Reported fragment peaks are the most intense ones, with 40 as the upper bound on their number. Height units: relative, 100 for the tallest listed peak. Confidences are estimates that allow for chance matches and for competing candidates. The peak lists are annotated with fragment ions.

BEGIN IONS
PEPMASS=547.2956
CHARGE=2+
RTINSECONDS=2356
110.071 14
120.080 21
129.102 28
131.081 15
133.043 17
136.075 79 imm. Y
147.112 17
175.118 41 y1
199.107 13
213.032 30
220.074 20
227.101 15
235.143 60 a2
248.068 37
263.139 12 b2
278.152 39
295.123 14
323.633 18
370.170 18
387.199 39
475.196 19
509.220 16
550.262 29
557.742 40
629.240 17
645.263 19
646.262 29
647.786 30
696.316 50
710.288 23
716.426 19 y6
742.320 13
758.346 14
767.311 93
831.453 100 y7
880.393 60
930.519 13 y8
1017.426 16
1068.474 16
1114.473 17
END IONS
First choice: YVDSELLVR
Probability: 0.99
Could also be: none found
Elemental formula: C49H80N12O16
Precursor mass error: -4.5 ppm
Explained intensity: 28%
Organism: Homo sapiens
Neutral mass: 1092.577 Da
Order not fixed by the main ion series: S4-V8

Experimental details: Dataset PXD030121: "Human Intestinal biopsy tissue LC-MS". The sample originates from Homo sapiens. Experimental condition: material: colon biopsy tissue; clinical group: severe ulcerative colitis; treatment: none (no infliximab history). The proteins were cleaved with trypsin. Spectra were acquired by HCD fragmentation; the instrument was Orbitrap Exploris 480.